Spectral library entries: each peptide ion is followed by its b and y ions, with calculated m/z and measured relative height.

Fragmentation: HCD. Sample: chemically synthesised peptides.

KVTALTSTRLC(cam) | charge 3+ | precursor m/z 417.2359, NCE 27
[179.048, 36] (y1)
[228.171, 2] (b2)
[257.173, 1] (b5^2)
[275.144, 2] (y4^2)
[292.133, 7] (y2)
[307.697, 5] (b6^2)
[318.660, 8] (y5^2)
[329.218, 3] (b3)
[369.184, 5] (y6^2)
[400.255, 58] (b4)
[448.234, 14] (y3)
[479.788, 6] (b9^2)
[513.340, 64] (b5)
[536.330, 1] (b10^2)
[549.281, 52] (y4)
[614.387, 5] (b6)
[636.313, 100] (y5)
[737.361, 35] (y6)

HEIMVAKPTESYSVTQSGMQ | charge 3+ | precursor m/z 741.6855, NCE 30
[147.076, 100] (y1)
[267.109, 46] (b2)
[278.117, 26] (y2)
[335.138, 4] (y3)
[380.193, 21] (b3)
[422.170, 6] (y4)
[511.233, 20] (b4)
[550.229, 4] (y5)
[610.302, 36] (b5)
[612.308, 9] (b11^2)
[681.339, 29] (b6)
[693.840, 5] (b12^2)
[737.356, 12] (b13^2)
[809.434, 10] (b7)
[837.414, 10] (b15^2)
[973.470, 5] (b18^2)

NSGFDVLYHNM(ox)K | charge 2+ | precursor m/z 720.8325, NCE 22
[147.113, 8] (y1)
[202.082, 31] (b2)
[259.104, 20] (b3)
[294.148, 9] (y2)
[406.172, 13] (b4)
[408.191, 25] (y3)
[518.250, 3] (y8^2)
[521.199, 24] (b5)
[545.250, 34] (y4)
[591.784, 11] (y9^2)
[620.295, 100] (y10^2)
[647.780, 4] (b11^2)
[663.811, 66] (y11^2)
[708.313, 56] (y5)
[733.352, 13] (b7)
[821.397, 43] (y6)
[896.415, 8] (b8)
[920.466, 25] (y7)
[1033.474, 14] (b9)
[1035.493, 31] (y8)
[1147.517, 3] (b10)
[1182.561, 7] (y9)
[1239.583, 16] (y10)
[1294.552, 4] (b11)

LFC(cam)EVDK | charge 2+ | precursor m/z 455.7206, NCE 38
[147.113, 46] (y1)
[261.160, 9] (b2)
[262.140, 100] (y2)
[325.644, 2] (y5^2)
[361.208, 70] (y3)
[421.190, 2] (b3)
[490.251, 31] (y4)
[650.281, 78] (y5)
[797.350, 48] (y6)

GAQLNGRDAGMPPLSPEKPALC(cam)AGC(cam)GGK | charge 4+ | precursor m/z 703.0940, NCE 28
[129.066, 5] (b2)
[147.113, 5] (y1)
[204.134, 4] (y2)
[257.124, 7] (b3)
[261.156, 5] (y3)
[370.208, 2] (b4)
[421.186, 3] (y4)
[442.223, 3] (b9^2)
[448.885, 2] (y13^3)
[470.733, 2] (b10^2)
[478.208, 4] (y5)
[495.728, 9] (y10^2)
[536.254, 2] (b11^2)
[547.941, 8] (y16^3)
[549.245, 6] (y6)
[559.776, 5] (y11^2)
[580.292, 100] (y17^3)
[584.780, 2] (b12^2)
[624.297, 2] (y12^2)
[633.306, 2] (b13^2)
[672.824, 18] (y13^2)
[709.276, 8] (y7)
[716.340, 21] (y14^2)
[733.364, 2] (b15^2)
[772.882, 6] (y15^2)
[776.042, 2] (y23^3)
[812.401, 5] (b8)
[814.056, 7] (y24^3)
[821.408, 38] (y16^2)
[846.412, 2] (b17^2)
[850.407, 2] (b25^3)
[851.751, 6] (y25^3)
[869.414, 1] (b26^3)
[869.934, 33] (y17^2)
[883.438, 2] (b9)
[888.421, 1] (b27^3)
[893.397, 4] (y9)
[894.437, 4] (y26^3)
[935.455, 1] (y18^2)
[940.460, 17] (b10)
[990.450, 19] (y10)
[1071.500, 56] (b11)
[1118.545, 2] (y11)
[1344.640, 4] (y13)
[1431.672, 1] (y14)